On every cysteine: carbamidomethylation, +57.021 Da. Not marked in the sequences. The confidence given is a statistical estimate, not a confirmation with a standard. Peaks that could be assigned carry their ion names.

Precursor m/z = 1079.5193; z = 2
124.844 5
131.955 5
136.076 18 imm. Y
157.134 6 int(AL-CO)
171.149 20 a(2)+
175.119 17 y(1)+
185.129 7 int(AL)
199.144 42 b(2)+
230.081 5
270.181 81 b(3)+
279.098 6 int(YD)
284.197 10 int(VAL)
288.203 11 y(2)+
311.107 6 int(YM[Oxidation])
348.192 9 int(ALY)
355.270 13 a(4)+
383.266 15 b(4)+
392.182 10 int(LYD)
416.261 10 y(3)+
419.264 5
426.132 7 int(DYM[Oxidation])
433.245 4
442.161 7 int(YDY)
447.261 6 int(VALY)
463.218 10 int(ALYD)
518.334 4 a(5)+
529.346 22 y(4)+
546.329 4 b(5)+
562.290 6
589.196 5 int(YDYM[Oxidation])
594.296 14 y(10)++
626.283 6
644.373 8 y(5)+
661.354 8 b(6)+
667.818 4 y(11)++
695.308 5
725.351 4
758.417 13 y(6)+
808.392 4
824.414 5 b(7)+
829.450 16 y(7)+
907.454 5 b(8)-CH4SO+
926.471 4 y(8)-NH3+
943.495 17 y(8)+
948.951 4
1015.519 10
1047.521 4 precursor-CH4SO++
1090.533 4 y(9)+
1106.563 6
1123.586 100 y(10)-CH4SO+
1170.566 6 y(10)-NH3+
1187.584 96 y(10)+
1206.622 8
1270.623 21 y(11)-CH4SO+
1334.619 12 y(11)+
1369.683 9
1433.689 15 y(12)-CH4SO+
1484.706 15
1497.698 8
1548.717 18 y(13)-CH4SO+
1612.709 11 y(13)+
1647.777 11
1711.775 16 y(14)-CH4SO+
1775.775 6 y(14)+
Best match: VVALYDYM[Oxidation]PM[Oxidation]NANDLQLR [almost certain]
Elemental formula: C94H148N24O30S2; Precursor mass error: +0.3 ppm; Bonds covered: 16 of 17; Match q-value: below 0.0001; Source protein: Tyrosine-protein kinase BTK (BTK, Q06187); Order not fixed by the main ion series: none

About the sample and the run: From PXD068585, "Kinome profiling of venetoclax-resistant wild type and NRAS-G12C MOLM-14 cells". The biological source of the sample is Homo sapiens. Sample details: strain: MOLM-14; material: cells; genotype: NRAS G12C; extract: multiplexed kinase inhibitor bead enrichment. Protease for the digest: trypsin. The fragmentation method was HCD, and the measurements were made on Q Exactive HF.